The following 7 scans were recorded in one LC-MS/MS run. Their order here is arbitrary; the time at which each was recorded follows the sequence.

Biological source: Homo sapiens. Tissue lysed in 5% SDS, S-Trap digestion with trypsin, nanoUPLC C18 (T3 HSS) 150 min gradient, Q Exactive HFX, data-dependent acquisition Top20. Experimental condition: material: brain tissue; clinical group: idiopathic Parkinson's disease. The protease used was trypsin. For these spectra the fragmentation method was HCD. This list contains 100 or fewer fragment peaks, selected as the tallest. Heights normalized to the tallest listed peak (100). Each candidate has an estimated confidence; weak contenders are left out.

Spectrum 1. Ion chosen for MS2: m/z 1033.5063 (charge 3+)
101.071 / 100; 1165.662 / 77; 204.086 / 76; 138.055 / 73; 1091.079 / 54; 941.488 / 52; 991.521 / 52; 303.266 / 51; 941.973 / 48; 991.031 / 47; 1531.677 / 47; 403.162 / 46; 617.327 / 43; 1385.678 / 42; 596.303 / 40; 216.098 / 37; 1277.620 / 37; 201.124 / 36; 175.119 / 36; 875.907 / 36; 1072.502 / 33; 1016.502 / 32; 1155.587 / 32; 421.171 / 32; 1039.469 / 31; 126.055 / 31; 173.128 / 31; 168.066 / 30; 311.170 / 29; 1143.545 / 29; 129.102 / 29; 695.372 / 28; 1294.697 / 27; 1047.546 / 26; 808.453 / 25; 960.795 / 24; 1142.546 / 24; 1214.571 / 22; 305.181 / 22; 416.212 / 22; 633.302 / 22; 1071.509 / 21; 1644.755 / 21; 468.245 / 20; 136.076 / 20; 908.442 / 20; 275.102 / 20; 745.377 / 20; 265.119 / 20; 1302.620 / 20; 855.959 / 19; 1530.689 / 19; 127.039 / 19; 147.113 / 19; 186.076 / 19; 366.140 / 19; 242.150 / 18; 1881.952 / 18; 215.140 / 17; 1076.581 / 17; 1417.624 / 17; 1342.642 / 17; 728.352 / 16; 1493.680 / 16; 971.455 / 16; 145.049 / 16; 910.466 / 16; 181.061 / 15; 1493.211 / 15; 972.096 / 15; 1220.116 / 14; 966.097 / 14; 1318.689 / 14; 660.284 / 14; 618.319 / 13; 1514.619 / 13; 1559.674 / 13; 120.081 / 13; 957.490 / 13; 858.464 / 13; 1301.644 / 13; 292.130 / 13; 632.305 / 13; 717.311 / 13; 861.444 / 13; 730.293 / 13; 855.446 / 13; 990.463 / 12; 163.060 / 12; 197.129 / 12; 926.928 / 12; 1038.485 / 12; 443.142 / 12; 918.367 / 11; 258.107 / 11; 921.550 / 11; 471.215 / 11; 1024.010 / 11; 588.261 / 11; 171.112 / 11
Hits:
1) ISQSEDEESIVGDGETKEPFLLVQYSAK [firm]
Assignments: 101.071: imm Q | 1165.662: y10 | 1091.079: y20 2+ | 941.488: y17 2+ | 991.031: y18 2+ | 1385.678: y25 2+ | 596.303: y5 | 1277.620: y23 2+ | 201.124: b2 | 1155.587: y21 2+ | 173.128: a2 | 311.170: b3-H2O | 129.102: y1-H2O | 695.372: y6 | 1294.697: y11 | 1047.546: y19 2+ | 808.453: y7 | 305.181: y3 | 416.212: b4 | 468.245: y4 | 136.076: imm Y | 147.113: y1 | 1881.952: y17 | 1493.211: y27 2+ | 1220.116: y22 2+ | 660.284: b6 | 120.081: imm F | 855.446: y15 2+ | 918.367: b8 | 921.550: y8
Likely also present: EYQLNDSAAYYLNDLDR (2+), giving 175.119: y1 | 421.171: b3 | 908.442: y7 | 1071.509: y8 | 1142.546: y9
Recorded at 147.6 min

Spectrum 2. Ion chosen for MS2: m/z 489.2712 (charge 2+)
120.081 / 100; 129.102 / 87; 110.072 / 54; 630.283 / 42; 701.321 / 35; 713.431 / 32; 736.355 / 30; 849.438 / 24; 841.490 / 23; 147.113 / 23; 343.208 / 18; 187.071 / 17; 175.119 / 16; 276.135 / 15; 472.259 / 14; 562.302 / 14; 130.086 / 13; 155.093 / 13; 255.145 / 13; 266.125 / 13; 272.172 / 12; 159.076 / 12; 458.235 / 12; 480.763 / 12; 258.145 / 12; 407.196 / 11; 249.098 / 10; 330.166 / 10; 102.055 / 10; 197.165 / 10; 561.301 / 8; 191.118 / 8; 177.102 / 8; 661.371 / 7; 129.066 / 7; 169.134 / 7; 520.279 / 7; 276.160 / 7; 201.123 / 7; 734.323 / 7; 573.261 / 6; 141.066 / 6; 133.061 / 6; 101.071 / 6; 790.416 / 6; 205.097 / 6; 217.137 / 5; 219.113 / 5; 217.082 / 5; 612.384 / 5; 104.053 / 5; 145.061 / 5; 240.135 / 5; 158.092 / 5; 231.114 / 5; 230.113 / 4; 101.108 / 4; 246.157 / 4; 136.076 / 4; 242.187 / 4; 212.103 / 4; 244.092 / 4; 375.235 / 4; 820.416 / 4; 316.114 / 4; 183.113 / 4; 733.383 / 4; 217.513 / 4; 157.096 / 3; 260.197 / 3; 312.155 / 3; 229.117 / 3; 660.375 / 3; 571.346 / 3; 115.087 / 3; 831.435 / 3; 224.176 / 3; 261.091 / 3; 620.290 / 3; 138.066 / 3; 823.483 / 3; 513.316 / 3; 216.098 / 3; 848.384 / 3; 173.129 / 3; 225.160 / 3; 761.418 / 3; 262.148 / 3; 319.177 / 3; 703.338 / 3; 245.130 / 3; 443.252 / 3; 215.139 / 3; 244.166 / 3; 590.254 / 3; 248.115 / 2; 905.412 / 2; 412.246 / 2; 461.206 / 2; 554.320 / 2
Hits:
1) KLSEIMEK [firm]
Assignments: 129.102: y1-H2O | 736.355: y6 | 849.438: y7 | 147.113: y1 | 130.086: y1-NH3 | 480.763: precursor-NH3 2+ | 258.145: y2-H2O | 407.196: y3 | 102.055: imm E | 520.279: y4 | 104.053: imm M | 101.108: a1 | 242.187: b2 | 571.346: b5 | 831.435: b7 | 224.176: b2-H2O | 225.160: b2-NH3 | 554.320: b5-NH3
Likely also present: HQTVQLPR (2+), giving 175.119: y1 | 266.125: b2 | 272.172: y2 | 513.316: y4 | 612.384: y5 | 713.431: y6 | 841.490: y7
Recorded at 40.6 min

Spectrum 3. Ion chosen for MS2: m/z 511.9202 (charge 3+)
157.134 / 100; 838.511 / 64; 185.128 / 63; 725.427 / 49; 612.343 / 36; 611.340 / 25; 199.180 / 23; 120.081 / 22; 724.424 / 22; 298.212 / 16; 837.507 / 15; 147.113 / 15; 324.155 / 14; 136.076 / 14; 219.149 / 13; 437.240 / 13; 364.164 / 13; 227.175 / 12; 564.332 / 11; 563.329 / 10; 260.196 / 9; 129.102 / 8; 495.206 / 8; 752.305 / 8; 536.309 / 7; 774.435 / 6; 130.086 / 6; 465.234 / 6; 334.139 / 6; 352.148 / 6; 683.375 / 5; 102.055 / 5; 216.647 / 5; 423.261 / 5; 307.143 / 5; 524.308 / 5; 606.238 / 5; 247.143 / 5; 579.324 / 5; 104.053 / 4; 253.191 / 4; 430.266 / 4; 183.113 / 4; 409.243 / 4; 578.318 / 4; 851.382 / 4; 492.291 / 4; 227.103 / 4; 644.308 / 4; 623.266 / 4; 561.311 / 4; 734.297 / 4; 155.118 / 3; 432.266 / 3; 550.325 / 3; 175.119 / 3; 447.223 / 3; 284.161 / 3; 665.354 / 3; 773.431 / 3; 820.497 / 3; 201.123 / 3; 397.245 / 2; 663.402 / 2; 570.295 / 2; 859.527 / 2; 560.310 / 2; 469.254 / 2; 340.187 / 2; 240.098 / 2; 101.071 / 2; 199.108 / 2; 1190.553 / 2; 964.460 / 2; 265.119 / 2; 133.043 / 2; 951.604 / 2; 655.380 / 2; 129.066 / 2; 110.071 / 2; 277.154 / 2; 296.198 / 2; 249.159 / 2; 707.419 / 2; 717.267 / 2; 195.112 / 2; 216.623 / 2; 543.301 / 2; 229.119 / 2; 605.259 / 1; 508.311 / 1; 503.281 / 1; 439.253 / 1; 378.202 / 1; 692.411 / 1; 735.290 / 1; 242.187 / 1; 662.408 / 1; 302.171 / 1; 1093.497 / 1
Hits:
1) VFPPEIVEQMGC[Carbamidomethyl]K [firm]
Assignments: 120.081: imm F | 147.113: y1 | 219.149: a2 | 364.164: y3 | 129.102: y1-H2O | 495.206: y4 | 752.305: y6 | 130.086: y1-NH3 | 683.375: b6 | 102.055: imm E | 307.143: y2 | 606.238: y5-NH3 | 247.143: b2 | 104.053: imm M | 851.382: y7 | 644.308: y11 2+ | 623.266: y5 | 734.297: y6-H2O | 570.295: b5 | 101.071: imm Q | 1190.553: y10 | 964.460: y8 | 133.043: imm C(cam) | 655.380: a6 | 1093.497: y9
Likely also present: ALLLSTYIK (2+), giving 185.128: b2 | 260.196: y2 | 298.212: b3 | 423.261: y3 | 524.308: y4 | 611.340: y5 | 724.424: y6 | 837.507: y7
Recorded at 132.7 min

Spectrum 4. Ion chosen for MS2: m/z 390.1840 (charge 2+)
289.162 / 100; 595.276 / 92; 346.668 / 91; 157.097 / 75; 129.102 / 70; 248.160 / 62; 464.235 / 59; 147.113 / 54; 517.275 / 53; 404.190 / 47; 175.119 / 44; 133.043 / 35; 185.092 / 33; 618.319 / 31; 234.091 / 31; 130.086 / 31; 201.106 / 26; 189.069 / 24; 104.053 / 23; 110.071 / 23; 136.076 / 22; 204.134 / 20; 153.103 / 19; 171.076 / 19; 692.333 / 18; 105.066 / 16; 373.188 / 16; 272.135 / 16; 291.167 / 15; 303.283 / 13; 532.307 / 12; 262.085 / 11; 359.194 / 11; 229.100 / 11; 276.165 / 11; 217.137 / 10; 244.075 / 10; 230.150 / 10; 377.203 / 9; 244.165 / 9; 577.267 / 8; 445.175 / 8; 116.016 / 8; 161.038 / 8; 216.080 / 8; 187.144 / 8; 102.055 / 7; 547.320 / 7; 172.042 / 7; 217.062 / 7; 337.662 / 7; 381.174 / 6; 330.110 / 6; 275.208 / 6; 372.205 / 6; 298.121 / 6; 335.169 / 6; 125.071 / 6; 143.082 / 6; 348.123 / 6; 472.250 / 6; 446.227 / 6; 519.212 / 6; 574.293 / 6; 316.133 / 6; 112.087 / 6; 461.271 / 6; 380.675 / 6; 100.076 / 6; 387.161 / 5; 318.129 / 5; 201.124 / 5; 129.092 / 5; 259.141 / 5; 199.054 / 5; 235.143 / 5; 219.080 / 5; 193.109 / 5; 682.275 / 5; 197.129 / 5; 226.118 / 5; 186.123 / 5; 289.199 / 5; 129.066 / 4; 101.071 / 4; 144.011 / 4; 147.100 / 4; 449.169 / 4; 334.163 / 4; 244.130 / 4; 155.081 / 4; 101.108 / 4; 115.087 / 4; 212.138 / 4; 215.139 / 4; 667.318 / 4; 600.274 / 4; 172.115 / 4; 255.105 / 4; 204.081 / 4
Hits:
1) SPMSETK [firm]
Assignments: 595.276: y5 | 346.668: y6 2+ | 157.097: a2 | 129.102: y1-H2O | 248.160: y2 | 464.235: y4 | 147.113: y1 | 185.092: b2 | 130.086: y1-NH3 | 104.053: imm M | 692.333: y6 | 359.194: y3-H2O | 230.150: y2-H2O | 377.203: y3 | 577.267: y5-H2O | 445.175: internal-PMSE | 102.055: imm E | 337.662: y6-H2O 2+ | 330.110: internal-MSE-H2O | 298.121: b3-H2O | 348.123: internal-MSE | 446.227: y4-H2O | 316.133: b3 | 318.129: internal-SET | 449.169: internal-MSET | 101.108: imm K
Recorded at 16.7 min

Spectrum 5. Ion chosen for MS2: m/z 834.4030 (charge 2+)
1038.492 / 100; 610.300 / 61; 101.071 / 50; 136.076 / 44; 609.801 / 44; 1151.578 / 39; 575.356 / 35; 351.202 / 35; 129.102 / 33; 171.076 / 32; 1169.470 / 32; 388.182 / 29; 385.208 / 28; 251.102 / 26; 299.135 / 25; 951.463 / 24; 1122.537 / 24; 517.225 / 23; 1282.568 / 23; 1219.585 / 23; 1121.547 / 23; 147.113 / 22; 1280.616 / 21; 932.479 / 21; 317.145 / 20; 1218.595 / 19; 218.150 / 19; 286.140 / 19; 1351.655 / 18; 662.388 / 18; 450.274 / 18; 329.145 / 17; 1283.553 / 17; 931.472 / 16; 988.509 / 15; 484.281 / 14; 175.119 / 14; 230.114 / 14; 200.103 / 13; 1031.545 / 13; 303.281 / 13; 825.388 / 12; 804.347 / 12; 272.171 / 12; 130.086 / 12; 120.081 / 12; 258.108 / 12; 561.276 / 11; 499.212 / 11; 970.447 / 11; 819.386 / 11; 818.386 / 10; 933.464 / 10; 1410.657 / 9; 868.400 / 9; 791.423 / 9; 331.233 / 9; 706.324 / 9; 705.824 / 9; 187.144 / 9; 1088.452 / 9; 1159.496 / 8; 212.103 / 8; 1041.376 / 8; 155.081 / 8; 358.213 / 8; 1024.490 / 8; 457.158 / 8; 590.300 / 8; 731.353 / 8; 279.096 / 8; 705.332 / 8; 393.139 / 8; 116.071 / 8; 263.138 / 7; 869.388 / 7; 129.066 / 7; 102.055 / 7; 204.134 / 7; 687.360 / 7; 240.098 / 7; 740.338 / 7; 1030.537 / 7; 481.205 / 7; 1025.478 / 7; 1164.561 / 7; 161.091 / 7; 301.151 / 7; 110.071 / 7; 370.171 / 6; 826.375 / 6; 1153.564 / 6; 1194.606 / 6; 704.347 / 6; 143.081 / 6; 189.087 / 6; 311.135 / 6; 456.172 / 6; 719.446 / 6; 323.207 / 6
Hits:
1) TQGTETITC[Carbamidomethyl]ILMDGK [good]
2) TQGTEITTC[Carbamidomethyl]ILMDGK [speculative]
The peaks leave doubt about the order of one residue pair.
Assignments for the first candidate: 101.071: imm Q | 1151.578: y10 | 129.102: y1-H2O | 388.182: b4 | 517.225: b5 | 147.113: y1 | 1280.616: y11 | 1218.595: b11 | 230.114: b2 | 825.388: precursor-H2O 2+ | 130.086: y1-NH3 | 499.212: b5-H2O | 819.386: y7-H2O iso1 | 818.386: y7-H2O | 212.103: b2-H2O | 731.353: b7 | 102.055: imm E | 204.134: y2 | 301.151: y3-H2O | 370.171: b4-H2O
Recorded at 100.3 min

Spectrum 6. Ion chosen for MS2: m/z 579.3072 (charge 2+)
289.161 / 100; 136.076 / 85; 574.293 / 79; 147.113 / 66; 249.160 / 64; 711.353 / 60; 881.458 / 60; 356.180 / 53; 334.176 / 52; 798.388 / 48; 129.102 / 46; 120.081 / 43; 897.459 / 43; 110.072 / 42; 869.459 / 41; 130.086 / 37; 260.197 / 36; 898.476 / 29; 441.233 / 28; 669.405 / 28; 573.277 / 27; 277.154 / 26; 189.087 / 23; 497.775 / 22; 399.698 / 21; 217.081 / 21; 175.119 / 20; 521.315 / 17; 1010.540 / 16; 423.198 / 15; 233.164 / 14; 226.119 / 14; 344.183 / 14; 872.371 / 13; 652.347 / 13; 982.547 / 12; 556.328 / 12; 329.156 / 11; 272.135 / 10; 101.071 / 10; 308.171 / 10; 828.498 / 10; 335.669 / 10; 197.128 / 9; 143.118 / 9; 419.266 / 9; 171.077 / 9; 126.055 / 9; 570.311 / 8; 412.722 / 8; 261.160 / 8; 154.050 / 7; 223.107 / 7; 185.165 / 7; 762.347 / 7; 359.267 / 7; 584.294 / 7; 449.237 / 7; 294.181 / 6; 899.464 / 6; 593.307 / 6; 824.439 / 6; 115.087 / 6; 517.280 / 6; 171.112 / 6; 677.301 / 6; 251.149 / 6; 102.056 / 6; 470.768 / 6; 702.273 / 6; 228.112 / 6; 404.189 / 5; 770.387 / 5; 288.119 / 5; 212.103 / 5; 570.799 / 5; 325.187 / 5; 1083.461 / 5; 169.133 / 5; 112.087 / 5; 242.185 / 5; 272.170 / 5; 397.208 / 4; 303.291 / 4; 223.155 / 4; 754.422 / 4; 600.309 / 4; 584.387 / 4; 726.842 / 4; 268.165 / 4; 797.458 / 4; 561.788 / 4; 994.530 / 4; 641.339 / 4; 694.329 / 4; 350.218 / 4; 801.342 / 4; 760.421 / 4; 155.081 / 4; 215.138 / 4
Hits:
1) YLGLHGLDNR [firm]
Assignments: 289.161: y2 | 136.076: imm Y | 574.293: y5 | 249.160: a2 | 711.353: y6 | 881.458: y8 | 356.180: y6 2+ | 334.176: b3 | 110.072: imm H | 869.459: b8 | 441.233: y8 2+ | 277.154: b2 | 497.775: y9 2+ | 175.119: y1 | 423.198: internal-HGLD | 272.135: y2-NH3 | 308.171: internal-GLH | 143.118: internal-LG-CO | 412.722: y7 2+ | 824.439: y7 | 171.112: internal-LG | 251.149: internal-LH | 404.189: y3 | 570.799: precursor-NH3 2+ | 112.087: imm R-NH3 | 223.155: internal-LH-CO | 754.422: b7 | 641.339: b6 | 694.329: y6-NH3
Recorded at 80.8 min

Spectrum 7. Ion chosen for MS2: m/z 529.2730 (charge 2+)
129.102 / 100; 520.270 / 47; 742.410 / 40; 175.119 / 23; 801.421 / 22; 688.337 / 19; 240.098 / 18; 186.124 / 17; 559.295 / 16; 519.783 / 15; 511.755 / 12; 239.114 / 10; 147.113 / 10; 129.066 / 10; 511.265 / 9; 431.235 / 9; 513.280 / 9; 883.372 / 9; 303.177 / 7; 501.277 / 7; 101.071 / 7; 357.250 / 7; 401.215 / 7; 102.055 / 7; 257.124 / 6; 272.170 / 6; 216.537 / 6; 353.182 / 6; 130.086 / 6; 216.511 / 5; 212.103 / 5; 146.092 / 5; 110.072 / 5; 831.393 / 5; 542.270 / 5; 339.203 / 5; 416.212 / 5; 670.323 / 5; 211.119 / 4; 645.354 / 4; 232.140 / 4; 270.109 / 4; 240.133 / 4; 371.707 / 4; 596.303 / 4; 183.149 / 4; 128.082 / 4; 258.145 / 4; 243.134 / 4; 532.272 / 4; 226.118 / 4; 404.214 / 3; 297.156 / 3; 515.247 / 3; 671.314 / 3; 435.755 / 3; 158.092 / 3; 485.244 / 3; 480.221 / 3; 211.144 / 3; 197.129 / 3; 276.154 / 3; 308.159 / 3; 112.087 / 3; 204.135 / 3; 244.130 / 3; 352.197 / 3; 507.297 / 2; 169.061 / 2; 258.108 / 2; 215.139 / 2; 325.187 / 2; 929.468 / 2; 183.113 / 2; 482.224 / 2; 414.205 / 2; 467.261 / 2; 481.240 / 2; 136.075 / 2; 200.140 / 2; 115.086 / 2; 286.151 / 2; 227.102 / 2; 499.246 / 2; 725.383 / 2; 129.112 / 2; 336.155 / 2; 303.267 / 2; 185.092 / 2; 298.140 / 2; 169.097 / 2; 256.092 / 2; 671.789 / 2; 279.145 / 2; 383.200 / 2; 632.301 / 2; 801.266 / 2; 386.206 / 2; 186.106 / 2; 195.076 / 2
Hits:
1) QQLEQQQR [firm]
Assignments: 520.270: precursor-H2O 2+ | 175.119: y1 | 801.421: y6 | 688.337: y5 | 240.098: b2-NH3 | 559.295: y4 | 239.114: b2-H2O | 431.235: y3 | 303.177: y2 | 101.071: a1 | 401.215: y6 2+ | 102.055: imm E | 257.124: b2 | 353.182: b3-NH3 | 542.270: y4-NH3 | 670.323: y5-H2O | 671.314: y5-NH3 | 158.092: y1-NH3 | 112.087: imm R-NH3 | 352.197: b3-H2O | 482.224: b4-NH3 | 414.205: y3-NH3 | 481.240: b4-H2O | 286.151: y2-NH3 | 499.246: b4 | 129.112: imm R | 336.155: y5-NH3 2+
Recorded at 16.8 min